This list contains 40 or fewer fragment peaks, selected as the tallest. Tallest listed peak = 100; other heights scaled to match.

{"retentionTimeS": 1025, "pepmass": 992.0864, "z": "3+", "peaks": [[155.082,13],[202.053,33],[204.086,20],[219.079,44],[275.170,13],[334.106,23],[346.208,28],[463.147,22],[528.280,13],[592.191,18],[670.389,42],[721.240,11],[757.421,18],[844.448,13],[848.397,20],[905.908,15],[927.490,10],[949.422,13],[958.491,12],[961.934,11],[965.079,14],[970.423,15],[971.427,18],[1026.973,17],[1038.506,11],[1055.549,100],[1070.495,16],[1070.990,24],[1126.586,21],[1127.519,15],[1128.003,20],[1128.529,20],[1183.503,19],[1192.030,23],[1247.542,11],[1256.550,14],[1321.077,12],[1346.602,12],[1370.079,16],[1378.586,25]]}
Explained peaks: 275.170 [y2], 346.208 [y3], 670.389 [y6], 757.421 [y7], 844.448 [y8], 958.491 [y9], 1055.549 [y10], 528.280 [y10++], 1126.586 [y11], 848.397 [y16++], 905.908 [y17++], 970.423 [y18++], 1026.973 [y19++], 1070.495 [y20++], 1127.519 [y21++], 1192.030 [y22++], 1256.550 [y23++], 1321.077 [y24++], 1378.586 [y25++], 219.079 [b2], 334.106 [b3], 463.147 [b4], 592.191 [b5], 721.240 [b6], 1038.506 [y10-NH3], 1183.503 [y22-NH3++], 1247.542 [y23-H2O++], 1370.079 [y25-NH3++], 155.082 [b2-CH4SO], 1070.990 [y20++ 13C]
Proposed peptide: AM[+15.9949]DEEENSLEDGHNNM[+15.9949]APNSSPNIAQK
Conf.: 99%
Mods: oxidation on M2 and oxidation on M16
Calculated monoisotopic mass: 2973.2353 Da
Intensity explained: 79%
Cleavages seen: 18 of 26
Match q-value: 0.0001
Measured neutral mass: 2973.237 Da

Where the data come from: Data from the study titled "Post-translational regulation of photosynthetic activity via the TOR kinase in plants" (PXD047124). Species: Nicotiana benthamiana. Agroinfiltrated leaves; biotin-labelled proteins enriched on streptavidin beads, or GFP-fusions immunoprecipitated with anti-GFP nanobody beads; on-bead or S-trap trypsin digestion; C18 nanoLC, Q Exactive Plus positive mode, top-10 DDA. Conditions of this sample: material: leaf; treatment: biotin labelling; extract: streptavidin enrichment of biotinylated proteins. The enzyme used for digestion was trypsin. Precursors were fragmented using HCD.